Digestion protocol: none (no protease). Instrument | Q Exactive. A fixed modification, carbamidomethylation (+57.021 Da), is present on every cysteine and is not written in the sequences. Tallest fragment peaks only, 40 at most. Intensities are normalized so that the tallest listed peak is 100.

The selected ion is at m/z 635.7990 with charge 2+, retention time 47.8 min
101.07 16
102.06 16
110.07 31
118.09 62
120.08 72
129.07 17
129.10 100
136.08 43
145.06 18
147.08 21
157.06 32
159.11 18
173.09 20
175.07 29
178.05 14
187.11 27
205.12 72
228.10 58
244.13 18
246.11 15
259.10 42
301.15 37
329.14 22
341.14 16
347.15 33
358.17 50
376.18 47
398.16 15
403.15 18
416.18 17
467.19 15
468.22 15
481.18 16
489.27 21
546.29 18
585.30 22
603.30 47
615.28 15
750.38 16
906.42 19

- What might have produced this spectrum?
  SSATSSFGGLGGGSV
Probability: 0.99

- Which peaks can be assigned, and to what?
  118.09 = y1 | 205.12 = y2 | 376.18 = y5 | 489.27 = y6 | 546.29 = y7 | 603.30 = y8 | 750.38 = y9 | 175.07 = b2 | 246.11 = b3 | 347.15 = b4 | 187.11 = y2-H2O | 244.13 = y3-H2O | 301.15 = y4-H2O | 358.17 = y5-H2O | 585.30 = y8-H2O | 906.42 = y11-H2O | 157.06 = b2-H2O | 228.10 = b3-H2O | 329.14 = b4-H2O | 416.18 = b5-H2O | 147.08 = a2 | 145.06 = internal GS | 173.09 = internal AT | 259.10 = internal GGGS | 120.08 = imm. F

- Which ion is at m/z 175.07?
  The ion at m/z 175.07 is b2, corresponding to the first 2 residues (SS), charge 1+.